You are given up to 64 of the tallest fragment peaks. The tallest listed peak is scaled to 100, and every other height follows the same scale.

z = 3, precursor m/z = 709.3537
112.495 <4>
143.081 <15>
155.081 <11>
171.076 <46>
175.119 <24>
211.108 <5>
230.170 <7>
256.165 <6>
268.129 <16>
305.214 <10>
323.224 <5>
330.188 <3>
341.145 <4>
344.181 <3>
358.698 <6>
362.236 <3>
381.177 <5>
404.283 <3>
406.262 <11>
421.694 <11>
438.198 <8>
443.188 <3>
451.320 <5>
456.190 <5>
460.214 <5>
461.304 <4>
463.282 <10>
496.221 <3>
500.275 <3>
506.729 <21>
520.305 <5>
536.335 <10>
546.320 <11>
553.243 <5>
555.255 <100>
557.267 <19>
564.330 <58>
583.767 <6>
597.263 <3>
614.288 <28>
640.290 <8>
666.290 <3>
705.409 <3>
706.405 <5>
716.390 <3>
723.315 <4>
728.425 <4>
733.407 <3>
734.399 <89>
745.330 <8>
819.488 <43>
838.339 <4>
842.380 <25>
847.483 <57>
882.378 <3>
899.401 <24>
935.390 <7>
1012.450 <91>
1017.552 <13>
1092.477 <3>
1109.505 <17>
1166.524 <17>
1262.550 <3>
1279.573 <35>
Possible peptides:
1. (+304.21)-TGTP(+15.99)GLP(+15.99)GPP(+15.99)GPMGPP(+15.99)GDR - 75%
Measured neutral mass: 2125.039 Da
Fragment annotation: 555.255 -> y11^2 | 1012.450 -> y10 | 734.399 -> b5 | 564.330 -> b3 | 847.483 -> b6 | 171.076 -> internal P(+15.99)G | 819.488 -> a6 | 1279.573 -> y13 | 614.288 -> y6 | 842.380 -> y8 | 899.401 -> y9 | 175.119 -> y1 | 506.729 -> y10^2 | 557.267 -> y5 | 1166.524 -> y12 | 1109.505 -> y11 | 268.129 -> internal P(+15.99)GP | 143.081 -> internal P(+15.99)G-CO | 1017.552 -> b8 | 546.320 -> b3-H2O | 421.694 -> y8^2 | 406.262 -> b1 | 155.081 -> internal GP | 536.335 -> a3 | 463.282 -> b2 | 305.214 -> cleaved tag | 640.290 -> y13^2 | 438.198 -> internal P(+15.99)GPP(+15.99)G | 745.330 -> y7 | 583.767 -> y12^2 | 211.108 -> internal PP(+15.99) | 456.190 -> internal P(+15.99)GPMG | 706.405 -> a5 | 460.214 -> y4 | 553.243 -> internal PP(+15.99)GPMG | 381.177 -> internal P(+15.99)GPP(+15.99) | 496.221 -> internal PP(+15.99)GPM | 1262.550 -> y13-NH3 | 1092.477 -> y11-NH3 | 597.263 -> y6-NH3 | 882.378 -> y9-NH3 | 443.188 -> y4-NH3 | 716.390 -> b5-H2O

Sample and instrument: Species: Homo sapiens. The sample was digested using trypsin. Instrument used: Orbitrap Exploris 480. Fragmentation used: HCD.